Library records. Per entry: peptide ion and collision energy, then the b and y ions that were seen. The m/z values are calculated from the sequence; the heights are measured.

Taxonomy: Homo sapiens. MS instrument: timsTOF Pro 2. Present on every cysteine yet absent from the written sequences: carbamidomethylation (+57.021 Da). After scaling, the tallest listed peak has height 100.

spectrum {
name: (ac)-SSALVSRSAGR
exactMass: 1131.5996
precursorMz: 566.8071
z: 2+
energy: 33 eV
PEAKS
288.119=67 <b3>
732.411=78 <y7>
830.437=68 <b8>
845.495=100 <y8>
916.532=23 <y9>
958.495=51 <b10>
}

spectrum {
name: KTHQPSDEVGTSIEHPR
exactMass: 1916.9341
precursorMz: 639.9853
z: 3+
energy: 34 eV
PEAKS
205.119=94 <y3++>
269.640=65 <y4++>
272.172=60 <y2>
326.182=82 <y5++>
367.209=53 <b3>
369.698=62 <y6++>
397.693=62 <b7++>
409.231=44 <y3>
420.222=55 <y7++>
448.733=66 <y8++>
462.215=87 <b8++>
495.267=37 <b4>
498.267=70 <y9++>
511.749=79 <b9++>
538.273=100 <y4>
540.259=82 <b10++>
590.783=80 <b11++>
620.302=83 <y11++>
634.299=71 <b12++>
651.357=56 <y5>
679.352=40 <b6>
690.841=79 <b13++>
712.344=84 <y13++>
738.389=90 <y6>
755.363=60 <b14++>
794.379=59 <b7>
839.437=74 <y7>
844.903=45 <y15++>
895.427=48 <y16++>
896.458=90 <y8>
923.422=48 <b8>
995.527=59 <y9>
1022.490=57 <b9>
1079.512=78 <b10>
1180.559=25 <b11>
1267.591=42 <b12>
1380.675=40 <b13>
1423.681=29 <y13>
1509.718=49 <b14>
}

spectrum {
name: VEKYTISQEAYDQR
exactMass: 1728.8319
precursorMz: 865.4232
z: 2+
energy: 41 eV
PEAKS
303.178=39 <y2>
520.277=64 <b4>
621.324=100 <b5>
652.305=52 <y5>
734.408=31 <b6>
781.348=47 <y6>
909.406=61 <y7>
996.438=59 <y8>
1109.522=67 <y9>
1210.570=34 <y10>
1373.633=54 <y11>
1427.669=14 <b12>
}